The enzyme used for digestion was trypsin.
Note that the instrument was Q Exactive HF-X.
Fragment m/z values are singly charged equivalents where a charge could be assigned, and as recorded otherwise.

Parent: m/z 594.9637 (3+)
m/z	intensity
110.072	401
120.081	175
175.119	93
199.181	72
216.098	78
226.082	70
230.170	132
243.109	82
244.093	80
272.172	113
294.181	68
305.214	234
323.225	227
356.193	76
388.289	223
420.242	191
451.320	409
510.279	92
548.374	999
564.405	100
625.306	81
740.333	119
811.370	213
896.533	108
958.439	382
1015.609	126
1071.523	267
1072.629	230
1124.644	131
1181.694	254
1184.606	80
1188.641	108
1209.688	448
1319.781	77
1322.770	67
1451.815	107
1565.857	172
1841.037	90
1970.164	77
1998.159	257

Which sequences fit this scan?
1. NENQLIIFADDTHPR 99%

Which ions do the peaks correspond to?
110.072 immonium H, 120.081 immonium F, 175.119 y1, 216.098 a2, 226.082 b2-H2O, 244.093 b2, 272.172 y2, 356.193 internal NQL, 510.279 y4, 625.306 y5, 740.333 y6, 811.370 y7, 958.439 y8, 1071.523 y9, 1184.606 y10

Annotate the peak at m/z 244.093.
The annotation at m/z 244.093 is b2, which stands for the first 2 residues (NE), charge 1+.

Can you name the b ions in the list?
b2.